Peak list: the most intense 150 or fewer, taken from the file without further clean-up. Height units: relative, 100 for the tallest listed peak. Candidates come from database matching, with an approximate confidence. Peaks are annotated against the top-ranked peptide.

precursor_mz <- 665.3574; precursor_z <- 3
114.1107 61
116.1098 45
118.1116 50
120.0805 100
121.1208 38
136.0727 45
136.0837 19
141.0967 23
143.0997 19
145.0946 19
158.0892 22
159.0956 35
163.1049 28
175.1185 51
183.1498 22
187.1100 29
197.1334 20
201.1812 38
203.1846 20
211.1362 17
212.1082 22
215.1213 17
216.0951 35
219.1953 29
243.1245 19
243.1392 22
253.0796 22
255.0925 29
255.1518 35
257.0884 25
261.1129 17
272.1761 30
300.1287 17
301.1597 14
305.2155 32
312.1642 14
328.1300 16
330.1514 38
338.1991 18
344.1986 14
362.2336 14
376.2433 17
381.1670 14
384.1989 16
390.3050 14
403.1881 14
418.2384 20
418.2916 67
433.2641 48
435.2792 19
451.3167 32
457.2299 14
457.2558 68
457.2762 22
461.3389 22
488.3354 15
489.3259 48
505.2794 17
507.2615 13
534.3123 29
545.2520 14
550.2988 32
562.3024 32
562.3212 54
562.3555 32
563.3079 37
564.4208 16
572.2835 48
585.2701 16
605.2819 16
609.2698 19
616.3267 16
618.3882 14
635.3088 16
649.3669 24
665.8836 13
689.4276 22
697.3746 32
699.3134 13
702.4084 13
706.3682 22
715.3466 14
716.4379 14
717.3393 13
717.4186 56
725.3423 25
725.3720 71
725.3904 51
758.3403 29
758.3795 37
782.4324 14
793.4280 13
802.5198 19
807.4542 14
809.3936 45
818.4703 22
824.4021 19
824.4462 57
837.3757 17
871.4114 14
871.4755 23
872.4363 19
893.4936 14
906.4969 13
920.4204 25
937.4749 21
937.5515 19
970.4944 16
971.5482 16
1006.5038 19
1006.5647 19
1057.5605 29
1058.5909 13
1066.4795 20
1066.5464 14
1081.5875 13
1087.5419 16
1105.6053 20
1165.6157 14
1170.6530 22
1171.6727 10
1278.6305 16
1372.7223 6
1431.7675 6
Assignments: 175.1185 [y1]; 272.1761 [y2]; 457.2558 [y4]; 572.2835 [y5]; 970.4944 [y8]; 1057.5605 [y9]; 1170.6530 [y10]; 433.2641 [b1]; 562.3212 [b2]; 725.3720 [b3]; 824.4462 [b4]; 937.5515 [b5]; 1006.5647 [b6-H2O]; 1105.6053 [b7-H2O]; 534.3123 [a2]; 697.3746 [a3]; 305.2155 [cleaved tag]; 114.1107 [reporter ion]; 116.1098 [reporter ion]; 118.1116 [reporter ion]; 121.1208 [reporter ion]
Top candidate: [iTRAQ8plex]-QEYVLSVLWDGQPR, 99%
Mods: an iTRAQ 8-plex tag on the N-terminus
Calculated monoisotopic mass: 1993.0576 Da
Matched intensity: 27%
Protein match: Tyrosine-protein kinase Fes/Fps (FES, P14238)
Neutral mass: 1993.050 Da

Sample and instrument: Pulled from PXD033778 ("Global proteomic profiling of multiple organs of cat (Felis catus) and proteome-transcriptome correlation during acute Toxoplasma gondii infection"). Origin (species): Felis catus. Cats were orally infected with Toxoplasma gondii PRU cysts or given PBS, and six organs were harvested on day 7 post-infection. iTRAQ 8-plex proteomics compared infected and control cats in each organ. Recorded for this sample: time: 7 days post-infection. Digested with trypsin. The measurements were made on TripleTOF 5600.